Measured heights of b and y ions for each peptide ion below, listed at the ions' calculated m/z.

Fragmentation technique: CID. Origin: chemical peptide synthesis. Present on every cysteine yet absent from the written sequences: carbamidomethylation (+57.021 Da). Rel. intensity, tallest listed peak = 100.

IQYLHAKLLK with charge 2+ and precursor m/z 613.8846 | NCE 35
242.150 (rel. int. 31) [b2]
260.197 (rel. int. 8) [y2]
286.710 (rel. int. 2) [y5^2]
328.182 (rel. int. 2) [b5^2]
355.240 (rel. int. 6) [y6^2]
373.281 (rel. int. 12) [y3]
405.213 (rel. int. 33) [b3]
484.290 (rel. int. 16) [b8^2]
493.313 (rel. int. 34) [y8^2]
501.376 (rel. int. 12) [y4]
518.297 (rel. int. 7) [b4]
540.832 (rel. int. 20) [b9^2]
557.343 (rel. int. 25) [y9^2]
572.413 (rel. int. 31) [y5]
655.356 (rel. int. 14) [b5]
709.472 (rel. int. 50) [y6]
726.393 (rel. int. 22) [b6]
822.556 (rel. int. 34) [y7]
854.488 (rel. int. 13) [b7]
967.572 (rel. int. 23) [b8]
985.619 (rel. int. 100) [y8]
1080.656 (rel. int. 37) [b9]
1113.678 (rel. int. 2) [y9]

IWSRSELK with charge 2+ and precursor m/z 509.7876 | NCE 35
147.113 (rel. int. 3) [y1]
260.197 (rel. int. 41) [y2]
272.156 (rel. int. 8) [b4^2]
300.171 (rel. int. 6) [b2]
316.690 (rel. int. 1) [y5^2]
360.206 (rel. int. 1) [y6^2]
380.193 (rel. int. 1) [b6^2]
387.203 (rel. int. 1) [b3]
389.239 (rel. int. 1) [y3]
436.735 (rel. int. 1) [b7^2]
453.246 (rel. int. 18) [y7^2]
476.271 (rel. int. 2) [y4]
543.304 (rel. int. 2) [b4]
630.336 (rel. int. 2) [b5]
632.373 (rel. int. 2) [y5]
719.405 (rel. int. 36) [y6]
759.378 (rel. int. 100) [b6]
872.462 (rel. int. 35) [b7]
905.484 (rel. int. 7) [y7]

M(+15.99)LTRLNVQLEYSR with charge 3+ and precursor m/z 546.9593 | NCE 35
175.119 (rel. int. 4) [y1]
259.641 (rel. int. 1) [b4^2]
261.127 (rel. int. 10) [b2]
262.151 (rel. int. 9) [y2]
316.183 (rel. int. 2) [b5^2]
334.174 (rel. int. 9) [y5^2]
362.174 (rel. int. 5) [b3]
373.205 (rel. int. 24) [b6^2]
398.203 (rel. int. 17) [y6^2]
422.739 (rel. int. 35) [b7^2]
425.214 (rel. int. 31) [y3]
447.738 (rel. int. 13) [y7^2]
486.768 (rel. int. 100) [b8^2]
504.759 (rel. int. 6) [y8^2]
518.276 (rel. int. 12) [b4]
543.310 (rel. int. 1) [b9^2]
554.257 (rel. int. 57) [y4]
607.832 (rel. int. 29) [b10^2]
631.360 (rel. int. 6) [b5]
639.352 (rel. int. 9) [y10^2]
667.341 (rel. int. 91) [y5]
689.875 (rel. int. 81) [y11^2]
732.879 (rel. int. 4) [b12^2]
745.403 (rel. int. 22) [b6]
746.418 (rel. int. 19) [y12^2]
795.400 (rel. int. 40) [y6]
844.471 (rel. int. 16) [b7]
894.468 (rel. int. 5) [y7]
972.530 (rel. int. 9) [b8]
1008.511 (rel. int. 1) [y8]
1085.614 (rel. int. 1) [b9]
1214.656 (rel. int. 1) [b10]

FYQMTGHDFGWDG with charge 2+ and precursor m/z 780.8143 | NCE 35
311.139 (rel. int. 3) [b2]
377.146 (rel. int. 3) [y3]
417.164 (rel. int. 1) [y7^2]
433.187 (rel. int. 1) [b7^2]
434.167 (rel. int. 3) [y4]
439.198 (rel. int. 7) [b3]
496.199 (rel. int. 1) [y9^2]
561.719 (rel. int. 1) [y10^2]
564.234 (rel. int. 1) [b9^2]
570.238 (rel. int. 3) [b4]
581.235 (rel. int. 3) [y5]
592.745 (rel. int. 2) [b10^2]
625.748 (rel. int. 8) [y11^2]
685.785 (rel. int. 60) [b11^2]
696.262 (rel. int. 3) [y6]
707.280 (rel. int. 5) [y12^2]
728.307 (rel. int. 5) [b6]
743.298 (rel. int. 100) [b12^2]
833.321 (rel. int. 3) [y7]
865.366 (rel. int. 3) [b7]
890.343 (rel. int. 11) [y8]
980.393 (rel. int. 6) [b8]
991.390 (rel. int. 11) [y9]
1122.431 (rel. int. 13) [y10]
1127.462 (rel. int. 28) [b9]
1184.483 (rel. int. 22) [b10]
1250.490 (rel. int. 5) [y11]
1370.562 (rel. int. 16) [b11]
1413.553 (rel. int. 1) [y12]

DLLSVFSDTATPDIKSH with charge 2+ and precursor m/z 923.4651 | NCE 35
342.202 (rel. int. 3) [b3]
371.204 (rel. int. 11) [y3]
429.234 (rel. int. 3) [b4]
434.730 (rel. int. 1) [y8^2]
484.288 (rel. int. 19) [y4]
485.254 (rel. int. 4) [y9^2]
528.303 (rel. int. 4) [b5]
586.283 (rel. int. 3) [y11^2]
599.315 (rel. int. 4) [y5]
659.817 (rel. int. 8) [y12^2]
675.371 (rel. int. 9) [b6]
696.367 (rel. int. 100) [y6]
709.352 (rel. int. 5) [y13^2]
752.868 (rel. int. 31) [y14^2]
762.403 (rel. int. 5) [b7]
797.415 (rel. int. 46) [y7]
802.414 (rel. int. 4) [b15^2]
809.410 (rel. int. 22) [y15^2]
845.930 (rel. int. 14) [b16^2]
865.952 (rel. int. 24) [y16^2]
868.452 (rel. int. 23) [y8]
877.430 (rel. int. 16) [b8]
969.500 (rel. int. 33) [y9]
978.478 (rel. int. 13) [b9]
1049.515 (rel. int. 13) [b10]
1084.527 (rel. int. 22) [y10]
1150.563 (rel. int. 31) [b11]
1171.559 (rel. int. 50) [y11]
1247.615 (rel. int. 2) [b12]
1318.627 (rel. int. 72) [y12]
1362.642 (rel. int. 4) [b13]
1417.696 (rel. int. 12) [y13]
1475.726 (rel. int. 6) [b14]
1504.728 (rel. int. 10) [y14]
1603.821 (rel. int. 14) [b15]
1690.853 (rel. int. 13) [b16]

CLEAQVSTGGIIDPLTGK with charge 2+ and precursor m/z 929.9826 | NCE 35
274.122 (rel. int. 3) [b2]
305.182 (rel. int. 8) [y3]
403.165 (rel. int. 15) [b3]
418.266 (rel. int. 2) [y4]
457.271 (rel. int. 2) [y9^2]
474.202 (rel. int. 10) [b4]
515.319 (rel. int. 84) [y5]
536.306 (rel. int. 1) [y11^2]
602.260 (rel. int. 16) [b5]
629.356 (rel. int. 2) [y13^2]
630.346 (rel. int. 73) [y6]
693.385 (rel. int. 1) [y14^2]
701.329 (rel. int. 42) [b6]
728.904 (rel. int. 1) [y15^2]
743.430 (rel. int. 50) [y7]
788.361 (rel. int. 11) [b7]
793.425 (rel. int. 5) [y16^2]
849.967 (rel. int. 1) [y17^2]
856.514 (rel. int. 13) [y8]
889.408 (rel. int. 15) [b8]
913.535 (rel. int. 41) [y9]
946.430 (rel. int. 7) [b9]
970.557 (rel. int. 49) [y10]
1003.451 (rel. int. 8) [b10]
1071.604 (rel. int. 30) [y11]
1116.535 (rel. int. 31) [b11]
1158.636 (rel. int. 100) [y12]
1229.620 (rel. int. 42) [b12]
1257.705 (rel. int. 32) [y13]
1344.646 (rel. int. 45) [b13]
1385.763 (rel. int. 12) [y14]
1441.699 (rel. int. 1) [b14]
1456.801 (rel. int. 14) [y15]
1554.783 (rel. int. 7) [b15]
1585.843 (rel. int. 4) [y16]
1655.831 (rel. int. 8) [b16]
1712.852 (rel. int. 2) [b17]

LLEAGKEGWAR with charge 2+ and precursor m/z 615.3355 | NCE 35
175.119 (rel. int. 9) [y1]
227.175 (rel. int. 32) [b2]
246.156 (rel. int. 10) [y2]
356.218 (rel. int. 43) [b3]
371.211 (rel. int. 11) [b7^2]
373.701 (rel. int. 9) [y6^2]
402.212 (rel. int. 9) [y7^2]
427.255 (rel. int. 18) [b4]
432.235 (rel. int. 9) [y3]
437.730 (rel. int. 20) [y8^2]
484.277 (rel. int. 23) [b5]
489.257 (rel. int. 48) [y4]
492.761 (rel. int. 11) [b9^2]
502.251 (rel. int. 100) [y9^2]
528.280 (rel. int. 17) [b10^2]
558.793 (rel. int. 66) [y10^2]
618.299 (rel. int. 10) [y5]
741.414 (rel. int. 26) [b7]
746.394 (rel. int. 20) [y6]
798.436 (rel. int. 6) [b8]
803.416 (rel. int. 64) [y7]
874.453 (rel. int. 69) [y8]
984.515 (rel. int. 13) [b9]
1003.496 (rel. int. 48) [y9]
1055.552 (rel. int. 15) [b10]
1116.580 (rel. int. 3) [y10]

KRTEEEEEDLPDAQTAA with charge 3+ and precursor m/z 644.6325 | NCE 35
258.150 (rel. int. 1) [b4^2]
262.140 (rel. int. 4) [y3]
285.203 (rel. int. 1) [b2]
386.251 (rel. int. 1) [b3]
387.193 (rel. int. 1) [b6^2]
390.198 (rel. int. 1) [y4]
451.714 (rel. int. 2) [b7^2]
461.235 (rel. int. 1) [y5]
515.294 (rel. int. 4) [b4]
516.236 (rel. int. 4) [b8^2]
573.749 (rel. int. 9) [b9^2]
576.262 (rel. int. 8) [y6]
630.291 (rel. int. 29) [b10^2]
644.336 (rel. int. 1) [b5]
673.315 (rel. int. 12) [y7]
678.818 (rel. int. 2) [b11^2]
736.331 (rel. int. 13) [b12^2]
771.850 (rel. int. 14) [b13^2]
786.399 (rel. int. 2) [y8]
835.879 (rel. int. 72) [b14^2]
886.403 (rel. int. 100) [b15^2]
901.426 (rel. int. 3) [y9]
902.398 (rel. int. 2) [y16^2]
902.421 (rel. int. 2) [b7]
921.921 (rel. int. 39) [b16^2]
1030.469 (rel. int. 1) [y10]
1031.464 (rel. int. 1) [b8]
1146.491 (rel. int. 1) [b9]
1159.511 (rel. int. 1) [y11]
1259.575 (rel. int. 1) [b10]
1288.554 (rel. int. 1) [y12]
1542.692 (rel. int. 1) [b13]

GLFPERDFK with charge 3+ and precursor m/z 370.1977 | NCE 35
147.113 (rel. int. 1) [y1]
147.594 (rel. int. 1) [y2^2]
171.113 (rel. int. 100) [b2]
205.108 (rel. int. 1) [y3^2]
283.158 (rel. int. 1) [y4^2]
294.181 (rel. int. 38) [y2]
318.181 (rel. int. 26) [b3]
347.680 (rel. int. 3) [y5^2]
408.206 (rel. int. 8) [b7^2]
409.208 (rel. int. 5) [y3]
415.234 (rel. int. 1) [b4]
481.740 (rel. int. 1) [b8^2]
526.282 (rel. int. 2) [y8^2]
544.277 (rel. int. 1) [b5]
565.309 (rel. int. 1) [y4]
694.352 (rel. int. 1) [y5]
700.378 (rel. int. 1) [b6]

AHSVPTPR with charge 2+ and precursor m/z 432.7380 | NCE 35
175.119 (rel. int. 4) [y1]
198.106 (rel. int. 1) [b4^2]
209.103 (rel. int. 57) [b2]
235.640 (rel. int. 1) [y4^2]
272.172 (rel. int. 6) [y2]
296.135 (rel. int. 13) [b3]
297.156 (rel. int. 1) [b6^2]
328.690 (rel. int. 1) [y6^2]
373.219 (rel. int. 2) [y3]
395.204 (rel. int. 19) [b4]
397.219 (rel. int. 13) [y7^2]
470.272 (rel. int. 68) [y4]
492.257 (rel. int. 1) [b5]
569.341 (rel. int. 26) [y5]
593.304 (rel. int. 3) [b6]
656.373 (rel. int. 100) [y6]
690.357 (rel. int. 1) [b7]

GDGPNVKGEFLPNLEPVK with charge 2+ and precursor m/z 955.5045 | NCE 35
327.130 (rel. int. 1) [b4]
343.234 (rel. int. 22) [y3]
441.173 (rel. int. 1) [b5]
472.277 (rel. int. 4) [y4]
501.238 (rel. int. 1) [b10^2]
540.241 (rel. int. 13) [b6]
585.361 (rel. int. 3) [y5]
593.329 (rel. int. 1) [y10^2]
606.306 (rel. int. 1) [b12^2]
621.840 (rel. int. 1) [y11^2]
663.328 (rel. int. 1) [b13^2]
668.336 (rel. int. 6) [b7]
685.888 (rel. int. 5) [y12^2]
699.404 (rel. int. 2) [y6]
719.870 (rel. int. 2) [b14^2]
725.358 (rel. int. 4) [b8]
735.422 (rel. int. 4) [y13^2]
784.391 (rel. int. 2) [b15^2]
792.443 (rel. int. 2) [y14^2]
796.456 (rel. int. 69) [y7]
832.918 (rel. int. 2) [b16^2]
840.970 (rel. int. 13) [y15^2]
854.400 (rel. int. 12) [b9]
882.452 (rel. int. 4) [b17^2]
909.540 (rel. int. 17) [y8]
926.994 (rel. int. 1) [y17^2]
1001.469 (rel. int. 10) [b10]
1056.609 (rel. int. 22) [y9]
1114.553 (rel. int. 40) [b11]
1185.651 (rel. int. 11) [y10]
1211.605 (rel. int. 2) [b12]
1242.673 (rel. int. 100) [y11]
1325.648 (rel. int. 3) [b13]
1370.768 (rel. int. 50) [y12]
1438.733 (rel. int. 9) [b14]
1469.836 (rel. int. 5) [y13]
1567.775 (rel. int. 45) [b15]
1583.879 (rel. int. 1) [y14]
1664.828 (rel. int. 1) [b16]
1680.932 (rel. int. 1) [y15]
1737.953 (rel. int. 1) [y16]
1763.896 (rel. int. 2) [b17]

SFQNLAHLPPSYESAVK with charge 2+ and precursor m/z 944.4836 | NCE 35
317.218 (rel. int. 1) [y3]
363.166 (rel. int. 1) [b3]
404.250 (rel. int. 3) [y4]
440.724 (rel. int. 1) [y8^2]
456.240 (rel. int. 1) [b8^2]
477.209 (rel. int. 2) [b4]
489.251 (rel. int. 2) [y9^2]
504.767 (rel. int. 2) [b9^2]
533.293 (rel. int. 1) [y5]
553.293 (rel. int. 1) [b10^2]
590.293 (rel. int. 3) [b5]
614.322 (rel. int. 1) [y11^2]
649.841 (rel. int. 1) [y12^2]
661.330 (rel. int. 4) [b6]
678.341 (rel. int. 1) [b12^2]
696.356 (rel. int. 2) [y6]
706.383 (rel. int. 1) [y13^2]
742.862 (rel. int. 4) [b13^2]
763.404 (rel. int. 4) [y14^2]
783.388 (rel. int. 3) [y7]
786.378 (rel. int. 2) [b14^2]
798.389 (rel. int. 19) [b7]
821.897 (rel. int. 4) [b15^2]
827.433 (rel. int. 3) [y15^2]
871.431 (rel. int. 3) [b16^2]
880.441 (rel. int. 11) [y8]
911.473 (rel. int. 77) [b8]
977.494 (rel. int. 100) [y9]
1008.526 (rel. int. 4) [b9]
1090.578 (rel. int. 17) [y10]
1105.579 (rel. int. 1) [b10]
1192.611 (rel. int. 1) [b11]
1227.637 (rel. int. 21) [y11]
1298.674 (rel. int. 14) [y12]
1355.674 (rel. int. 1) [b12]
1411.758 (rel. int. 2) [y13]
1484.717 (rel. int. 3) [b13]
1525.801 (rel. int. 1) [y14]
1571.749 (rel. int. 1) [b14]
1642.786 (rel. int. 2) [b15]
1741.854 (rel. int. 5) [b16]

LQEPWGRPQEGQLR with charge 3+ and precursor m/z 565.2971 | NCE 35
175.119 (rel. int. 1) [y1]
237.145 (rel. int. 1) [y4^2]
242.150 (rel. int. 14) [b2]
288.203 (rel. int. 1) [y2]
365.696 (rel. int. 1) [y6^2]
371.193 (rel. int. 16) [b3]
414.222 (rel. int. 2) [y7^2]
416.262 (rel. int. 1) [y3]
434.227 (rel. int. 2) [b7^2]
468.245 (rel. int. 1) [b4]
473.283 (rel. int. 1) [y4]
482.754 (rel. int. 1) [b8^2]
492.273 (rel. int. 1) [y8^2]
520.783 (rel. int. 7) [y9^2]
546.783 (rel. int. 6) [b9^2]
602.326 (rel. int. 1) [y5]
611.304 (rel. int. 1) [b10^2]
613.823 (rel. int. 3) [y10^2]
654.325 (rel. int. 1) [b5]
662.349 (rel. int. 62) [y11^2]
703.844 (rel. int. 1) [b12^2]
711.346 (rel. int. 1) [b6]
726.871 (rel. int. 100) [y12^2]
730.384 (rel. int. 1) [y6]
760.386 (rel. int. 1) [b13^2]
790.900 (rel. int. 2) [y13^2]
827.437 (rel. int. 2) [y7]
867.447 (rel. int. 1) [b7]
964.500 (rel. int. 1) [b8]
983.538 (rel. int. 1) [y8]
1092.558 (rel. int. 1) [b9]
1278.623 (rel. int. 1) [b11]